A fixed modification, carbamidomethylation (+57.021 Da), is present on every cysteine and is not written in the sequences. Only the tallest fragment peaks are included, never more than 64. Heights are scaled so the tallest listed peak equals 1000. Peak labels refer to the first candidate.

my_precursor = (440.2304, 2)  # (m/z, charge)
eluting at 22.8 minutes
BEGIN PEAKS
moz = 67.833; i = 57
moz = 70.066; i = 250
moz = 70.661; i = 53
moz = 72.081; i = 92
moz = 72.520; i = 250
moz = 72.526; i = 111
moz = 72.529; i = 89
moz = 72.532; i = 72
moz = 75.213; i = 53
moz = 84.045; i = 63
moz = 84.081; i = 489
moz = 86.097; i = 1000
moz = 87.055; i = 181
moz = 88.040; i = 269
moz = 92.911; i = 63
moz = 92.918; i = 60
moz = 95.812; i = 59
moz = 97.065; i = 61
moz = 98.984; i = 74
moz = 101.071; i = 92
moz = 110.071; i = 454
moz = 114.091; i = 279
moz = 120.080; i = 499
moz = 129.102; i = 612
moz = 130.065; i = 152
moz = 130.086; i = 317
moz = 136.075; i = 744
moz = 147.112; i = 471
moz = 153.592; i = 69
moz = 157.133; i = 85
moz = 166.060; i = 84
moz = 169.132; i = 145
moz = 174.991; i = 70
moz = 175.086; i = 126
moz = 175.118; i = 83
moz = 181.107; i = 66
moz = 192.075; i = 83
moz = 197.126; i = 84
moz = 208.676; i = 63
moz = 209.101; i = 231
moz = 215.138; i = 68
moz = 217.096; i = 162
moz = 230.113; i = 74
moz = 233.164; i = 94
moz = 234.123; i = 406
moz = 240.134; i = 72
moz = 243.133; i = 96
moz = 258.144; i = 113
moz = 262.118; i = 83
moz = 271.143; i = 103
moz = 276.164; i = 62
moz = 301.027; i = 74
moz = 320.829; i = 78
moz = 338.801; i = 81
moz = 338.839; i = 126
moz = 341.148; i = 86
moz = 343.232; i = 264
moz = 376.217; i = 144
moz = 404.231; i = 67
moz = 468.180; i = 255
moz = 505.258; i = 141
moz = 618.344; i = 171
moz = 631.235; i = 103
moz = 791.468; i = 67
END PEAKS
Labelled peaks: 147.112 = y1, 376.217 = y3, 505.258 = y4, 618.344 = y5, 262.118 = b2, 129.102 = y1-H2O, 130.086 = y1-NH3, 258.144 = y2-NH3, 87.055 = a1, 234.123 = a2, 84.045 = Imm-E-H2O, 84.081 = Imm-K-NH3, 86.097 = Imm-L/I, 101.071 = Imm-Q, 120.080 = Imm-F
ID: NFLETQK (confidence 0.99)
Mods: none | Calculated monoisotopic mass: 878.4498 Da | Precursor mass error: -4.0 ppm | Backbone bonds with an ion: 4 of 6 | Protein's organism: Nitrospira moscoviensis | Observed mass: 878.446 Da | Stretches of unproven order: N1-F2, T5-Q6

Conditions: Sample: Nitrospira moscoviensis. Sample conditions: run type: fraction series; strain: M-1; genome: NZ_CP011801.1; material: cells; medium: NOB mineral salts medium with nitrite; setting: membrane bioreactor, steady state; extract: soluble protein fraction, high pH reversed-phase fractionated; fraction: high pH fraction 8. Enzymatic digestion was performed using trypsin. Mass spectrometer: Q Exactive.